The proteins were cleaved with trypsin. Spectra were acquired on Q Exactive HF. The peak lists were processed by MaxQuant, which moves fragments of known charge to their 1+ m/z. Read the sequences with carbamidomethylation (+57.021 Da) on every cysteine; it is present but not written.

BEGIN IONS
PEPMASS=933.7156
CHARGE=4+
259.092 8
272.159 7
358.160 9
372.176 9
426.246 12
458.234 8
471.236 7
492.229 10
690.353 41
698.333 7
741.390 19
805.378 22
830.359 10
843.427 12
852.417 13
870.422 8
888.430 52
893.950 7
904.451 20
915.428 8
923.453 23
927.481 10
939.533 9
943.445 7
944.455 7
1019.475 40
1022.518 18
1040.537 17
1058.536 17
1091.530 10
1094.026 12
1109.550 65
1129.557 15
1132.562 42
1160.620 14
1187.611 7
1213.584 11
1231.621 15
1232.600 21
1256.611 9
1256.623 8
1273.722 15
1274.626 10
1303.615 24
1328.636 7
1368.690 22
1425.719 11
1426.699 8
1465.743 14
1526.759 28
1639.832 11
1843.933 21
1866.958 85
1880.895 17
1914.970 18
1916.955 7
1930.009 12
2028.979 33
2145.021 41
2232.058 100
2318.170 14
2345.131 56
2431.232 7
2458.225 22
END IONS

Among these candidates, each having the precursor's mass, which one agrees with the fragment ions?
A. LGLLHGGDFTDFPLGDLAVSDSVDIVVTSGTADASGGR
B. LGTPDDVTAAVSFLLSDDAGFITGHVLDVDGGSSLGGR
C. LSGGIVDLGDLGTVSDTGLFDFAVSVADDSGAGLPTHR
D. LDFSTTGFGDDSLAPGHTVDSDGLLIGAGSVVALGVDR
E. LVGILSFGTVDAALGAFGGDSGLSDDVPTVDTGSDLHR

B, which is LGTPDDVTAAVSFLLSDDAGFITGHVLDVDGGSSLGGR. Count the b and y ions that match: 0 for A, 22 for B, 1 for C, 0 for D and 1 for E.

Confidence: firm, 99%
Peak annotations: 272.159: b3+ | 690.353: y8+ | 698.333: b7+ | 805.378: y9+ | 852.417: b9-H2O+ | 870.422: b9+ | 893.950: y18++ | 904.451: y10+ | 923.453: b10-H2O+ | 1019.475: y11+ | 1022.518: b11-H2O+ | 1040.537: b11+ | 1109.550: b12-H2O+ | 1132.562: y12+ | 1231.621: y13+ | 1256.611: b13-H2O+ | 1274.626: b13+ | 1368.690: y14+ | 1425.719: y15+ | 1526.759: y16+ | 1639.832: y17+ | 1843.933: y19+ | 1914.970: y20+ | 2145.021: y22+ | 2232.058: y23+ | 2345.131: y24+ | 2458.225: y25+